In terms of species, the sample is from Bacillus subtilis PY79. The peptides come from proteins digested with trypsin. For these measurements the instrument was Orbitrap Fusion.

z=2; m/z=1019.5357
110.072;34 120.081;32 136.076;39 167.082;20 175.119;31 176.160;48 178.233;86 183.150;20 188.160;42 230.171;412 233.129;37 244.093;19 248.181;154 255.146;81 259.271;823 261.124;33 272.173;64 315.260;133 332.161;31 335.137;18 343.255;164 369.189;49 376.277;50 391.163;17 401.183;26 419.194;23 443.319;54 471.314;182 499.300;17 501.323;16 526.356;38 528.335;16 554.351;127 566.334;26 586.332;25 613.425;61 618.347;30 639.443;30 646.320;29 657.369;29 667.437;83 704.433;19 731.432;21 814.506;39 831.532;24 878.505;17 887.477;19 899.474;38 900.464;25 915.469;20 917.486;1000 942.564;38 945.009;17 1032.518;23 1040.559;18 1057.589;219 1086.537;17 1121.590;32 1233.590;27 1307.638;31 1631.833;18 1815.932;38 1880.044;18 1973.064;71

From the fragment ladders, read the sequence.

For precursor m/z 1019.5357 and charge 2+: neutral mass 2037.057 Da.

Series: y; read from: C-terminus; start: water plus a proton (19.018):
y1 175.119: +156.101 = R
y2 272.173: +97.054 = P
y4 499.300: +227.127 = tentatively A + R, or L/I + N, or Q + V, order unknown
y5 586.332: +87.032 = S
y6 657.369: +71.037 = A
y8 917.486: +260.117 = tentatively L/I + M(+15.99), or P + Y, order unknown
y9 1032.518: +115.032 = D
y11 1307.638: +275.120 = tentatively F + Q, order unknown
From the last y ion up to MH+: 730.43 = an unassigned stretch

Series: b; read from: N-terminus; start: a proton (1.007):
b1 343.255: +342.248 = L/I with the terminal +229.16
b2 471.314: +128.059 = Q
b3 618.347: +147.033 = M(+15.99)
b4 731.432: +113.085 = L/I
b5 878.505: +147.073 = F
b7 1121.590: +243.085 = tentatively D + Q, or E + N, or G + W, order unknown

Joining the ladders at b 878.505 and y 1032.518: 128.05 = Q

Result: (tmt)-LQM(ox)LFQD<260.117>AS<227.127>PR, incomplete where a mass is shown. L = Leu or Ile.

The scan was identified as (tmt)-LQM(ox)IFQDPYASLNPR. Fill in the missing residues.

PY weighs 260.116, for the gap of 260.117.
LN weighs 227.127, for the gap of 227.127.
Peptide mass: 2037.056 Da (calculated).

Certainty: firm
Annotation:
imm(F) 120.081
imm(Y) 136.076
y1 175.119
cleaved tag 230.171
internal PY-28 233.129
internal QD 244.093
y2-17 255.146
internal PY 261.124
y2 272.173
a1 315.260
internal PYA 332.161
b1 343.255
y3-17 369.189
internal FQD 391.163
internal PYAS 419.194
a2 443.319
b2 471.314
y4 499.300
b3-64 554.351
y5 586.332
b3 618.347
internal PYASLN 646.320
y6 657.369
b4-64 667.437
b4 731.432
b5-64 814.506
b5 878.505
y8-18 899.474
y8-17 900.464
y8 917.486
b6-64 942.564
y9 1032.518
b7-64 1057.589
b7 1121.590
y11 1307.638